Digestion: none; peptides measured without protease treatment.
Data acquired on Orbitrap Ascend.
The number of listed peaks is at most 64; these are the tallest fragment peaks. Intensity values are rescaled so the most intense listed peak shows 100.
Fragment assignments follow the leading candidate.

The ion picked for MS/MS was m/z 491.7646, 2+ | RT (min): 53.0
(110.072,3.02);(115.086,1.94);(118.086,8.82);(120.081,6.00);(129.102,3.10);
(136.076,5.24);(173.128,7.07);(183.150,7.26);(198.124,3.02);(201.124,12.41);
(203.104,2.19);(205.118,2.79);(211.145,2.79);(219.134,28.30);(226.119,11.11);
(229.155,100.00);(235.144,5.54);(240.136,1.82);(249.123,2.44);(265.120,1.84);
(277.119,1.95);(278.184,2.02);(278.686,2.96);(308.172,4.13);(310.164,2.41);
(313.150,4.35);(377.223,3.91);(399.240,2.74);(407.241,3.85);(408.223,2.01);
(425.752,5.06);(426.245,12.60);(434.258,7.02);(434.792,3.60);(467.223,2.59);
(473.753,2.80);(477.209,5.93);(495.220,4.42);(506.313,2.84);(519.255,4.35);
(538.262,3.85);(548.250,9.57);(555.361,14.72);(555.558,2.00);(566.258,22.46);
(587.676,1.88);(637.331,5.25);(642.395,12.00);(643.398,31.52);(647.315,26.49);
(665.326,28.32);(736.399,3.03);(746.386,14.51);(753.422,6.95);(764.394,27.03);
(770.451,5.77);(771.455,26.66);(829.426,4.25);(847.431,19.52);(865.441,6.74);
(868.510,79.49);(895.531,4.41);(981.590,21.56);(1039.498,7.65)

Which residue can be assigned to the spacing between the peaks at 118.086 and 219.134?
For a gap of 101.048, the match is threonine (T), with residue mass 101.048.

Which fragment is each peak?
- 118.09: y1
- 219.13: y2
- 495.22: b4
- 566.26: b5
- 665.33: b6
- 764.39: b7
- 865.44: b8
- 201.12: y2-H2O
- 477.21: b4-H2O
- 548.25: b5-H2O
- 647.32: b6-H2O
- 746.39: b7-H2O
- 847.43: b8-H2O
- 467.22: a4
- 538.26: a5
- 637.33: a6
- 736.40: a7
- 308.17: internal VHA
- 407.24: internal VHAV
- 110.07: immonium H

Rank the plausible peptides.
EEVHAVVTV (confidence 0.99)

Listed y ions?
y1 and y2.

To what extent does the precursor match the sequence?
That is an error of +1.6 ppm, since the calculated m/z is 491.7638.